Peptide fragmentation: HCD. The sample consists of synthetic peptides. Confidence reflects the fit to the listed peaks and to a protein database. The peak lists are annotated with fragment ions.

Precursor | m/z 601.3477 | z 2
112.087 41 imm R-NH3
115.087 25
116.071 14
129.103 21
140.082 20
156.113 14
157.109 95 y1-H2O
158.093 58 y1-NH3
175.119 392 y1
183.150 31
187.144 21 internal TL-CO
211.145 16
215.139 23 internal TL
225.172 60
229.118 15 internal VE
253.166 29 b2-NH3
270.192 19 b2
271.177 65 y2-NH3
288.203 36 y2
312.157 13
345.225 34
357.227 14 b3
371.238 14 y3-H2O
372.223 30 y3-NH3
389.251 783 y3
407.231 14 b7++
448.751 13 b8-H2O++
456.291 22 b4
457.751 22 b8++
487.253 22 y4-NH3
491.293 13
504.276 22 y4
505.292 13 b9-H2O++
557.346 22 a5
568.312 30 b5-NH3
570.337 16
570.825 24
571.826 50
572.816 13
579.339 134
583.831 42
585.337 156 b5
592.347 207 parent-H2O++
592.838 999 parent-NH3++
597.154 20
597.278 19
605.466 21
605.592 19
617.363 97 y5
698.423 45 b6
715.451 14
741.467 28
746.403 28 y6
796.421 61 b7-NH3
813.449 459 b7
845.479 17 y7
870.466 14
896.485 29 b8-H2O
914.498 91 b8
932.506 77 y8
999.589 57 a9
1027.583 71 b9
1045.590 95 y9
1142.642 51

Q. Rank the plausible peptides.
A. RLSVEIDTLR
P(correct): 0.99
Not ruled out: none in contention

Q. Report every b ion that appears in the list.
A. b2, b3, b4, b5, b6, b7, b8 and b9.